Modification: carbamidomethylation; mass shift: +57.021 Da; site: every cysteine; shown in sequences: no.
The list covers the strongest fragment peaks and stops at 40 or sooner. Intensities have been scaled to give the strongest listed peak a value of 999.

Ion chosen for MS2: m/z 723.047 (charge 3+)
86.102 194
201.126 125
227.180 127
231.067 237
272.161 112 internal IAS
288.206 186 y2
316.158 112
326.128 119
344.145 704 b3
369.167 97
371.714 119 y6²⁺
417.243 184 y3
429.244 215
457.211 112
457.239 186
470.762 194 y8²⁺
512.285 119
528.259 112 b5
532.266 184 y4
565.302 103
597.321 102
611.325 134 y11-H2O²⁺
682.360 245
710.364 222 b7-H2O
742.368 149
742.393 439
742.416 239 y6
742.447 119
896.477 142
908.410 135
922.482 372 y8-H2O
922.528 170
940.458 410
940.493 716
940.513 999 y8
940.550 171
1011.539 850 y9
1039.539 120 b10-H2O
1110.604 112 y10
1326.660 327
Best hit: DDLIASILSEVAPTPLDELR
Match confidence: very likely, 90%
Molecular formula: C95H159N23O34
Bonds covered: 9 of 19
Protein match: 1-phosphatidylinositol 4,5-bisphosphate phosphodiesterase beta-3 (PLCB3, Q01970)
Protein positions: 939-958
Species: Homo sapiens
Precursor neutral mass: 2166.119 Da

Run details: The sample was sourced from Homo sapiens. Sample details: strain: 201B7 induced pluripotent stem cell line (passage 32); material: cell lysate tryptic digest. Proteolysis was carried out with trypsin. The data come from TripleTOF 5600.